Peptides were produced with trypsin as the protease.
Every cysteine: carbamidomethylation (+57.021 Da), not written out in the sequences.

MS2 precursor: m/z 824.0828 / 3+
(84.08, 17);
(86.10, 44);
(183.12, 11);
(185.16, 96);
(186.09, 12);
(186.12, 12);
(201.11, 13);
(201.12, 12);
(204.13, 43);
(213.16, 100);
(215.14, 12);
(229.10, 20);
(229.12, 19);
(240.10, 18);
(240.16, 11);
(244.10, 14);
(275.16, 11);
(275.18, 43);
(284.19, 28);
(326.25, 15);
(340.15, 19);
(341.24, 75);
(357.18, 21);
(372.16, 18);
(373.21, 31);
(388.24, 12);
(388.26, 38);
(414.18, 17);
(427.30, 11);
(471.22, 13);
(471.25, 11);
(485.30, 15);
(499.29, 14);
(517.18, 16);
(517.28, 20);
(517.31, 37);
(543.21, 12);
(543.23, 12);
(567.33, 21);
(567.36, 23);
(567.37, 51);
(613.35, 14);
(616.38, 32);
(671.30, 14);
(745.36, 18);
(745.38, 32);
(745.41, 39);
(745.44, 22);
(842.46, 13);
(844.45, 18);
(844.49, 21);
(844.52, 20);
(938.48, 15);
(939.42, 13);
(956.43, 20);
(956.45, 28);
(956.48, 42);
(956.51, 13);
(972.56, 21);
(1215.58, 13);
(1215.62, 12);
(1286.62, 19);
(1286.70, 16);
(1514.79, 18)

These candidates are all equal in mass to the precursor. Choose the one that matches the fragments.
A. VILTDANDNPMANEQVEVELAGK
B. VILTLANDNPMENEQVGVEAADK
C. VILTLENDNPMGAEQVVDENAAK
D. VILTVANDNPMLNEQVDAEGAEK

A = VILTDANDNPMANEQVEVELAGK. The counts of b and y ions that match are 18 for A, 3 for B, 3 for C and 3 for D.

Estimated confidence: high
Marked peaks:
- 84.08: immonium K-NH3
- 86.10: immonium L/I
- 185.16: a2
- 186.09: internal AN
- 186.12: y4-NH3 2+
- 201.11: internal PM-CO
- 201.12: internal VE-CO
- 204.13: y2
- 213.16: b2
- 215.14: internal LT
- 229.10: internal PM
- 229.12: internal VE
- 244.10: internal NE
- 275.18: y3
- 326.25: b3
- 357.18: internal EQV
- 372.16: internal NEQ
- 373.21: y7 2+
- 388.26: y4
- 414.18: internal NPMA
- 427.30: b4
- 471.22: internal NEQV
- 471.25: internal EVEL
- 499.29: y5-H2O
- 517.31: y5
- 543.23: internal PMANE
- 613.35: b6
- 616.38: y6
- 671.30: internal PMANEQ
- 745.41: y7
- 842.46: b8
- 844.49: y8
- 938.48: b9-H2O
- 956.45: y18-NH3 2+
- 956.48: b9
- 972.56: y9
- 1215.62: y11
- 1286.70: y12
- 1514.79: y14